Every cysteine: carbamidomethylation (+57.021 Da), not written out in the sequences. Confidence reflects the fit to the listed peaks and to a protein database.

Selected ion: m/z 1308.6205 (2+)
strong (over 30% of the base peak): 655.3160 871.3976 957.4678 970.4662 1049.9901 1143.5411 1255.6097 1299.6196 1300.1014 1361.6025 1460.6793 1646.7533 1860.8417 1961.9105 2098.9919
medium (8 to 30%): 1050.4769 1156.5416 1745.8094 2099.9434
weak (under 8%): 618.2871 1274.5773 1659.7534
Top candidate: GVDFVHTDVWVSMGEPIEAWGER
Certainty: 90%
Calculated mass: 2615.2115 Da | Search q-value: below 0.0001 | Protein: Ornithine carbamoyltransferase, catabolic (arcB, Q88P53) | Species: Pseudomonas putida | Neutral mass: 2615.226 Da
Ion assignments:
* 618.2871 = y5
* 957.4678 = y8
* 1143.5411 = y10
* 1274.5773 = y11
* 1361.6025 = y12
* 1460.6793 = y13
* 1646.7533 = y14
* 1745.8094 = y15
* 1860.8417 = y16
* 1961.9105 = y17
* 2098.9919 = y18
* 1049.9901 = y18^2
* 655.3160 = b6
* 871.3976 = b8
* 970.4662 = b9
* 1156.5416 = b10
* 1255.6097 = b11
* 1659.7534 = b15
* 1299.6196 = prec-H2O^2
* 1300.1014 = prec-NH3^2

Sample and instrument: The sample comes from Pseudomonas putida KT2440. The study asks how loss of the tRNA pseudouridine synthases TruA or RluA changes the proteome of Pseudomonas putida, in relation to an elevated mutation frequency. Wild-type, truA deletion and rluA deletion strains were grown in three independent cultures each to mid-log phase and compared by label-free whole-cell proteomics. Sample details: strain: PaW85 (KT2440 isogenic); material: whole cells; genotype: wild type; medium: M9 glucose + casamino acids; time: mid-log phase. Protease for the digest: trypsin. For these measurements the instrument was LTQ Orbitrap XL.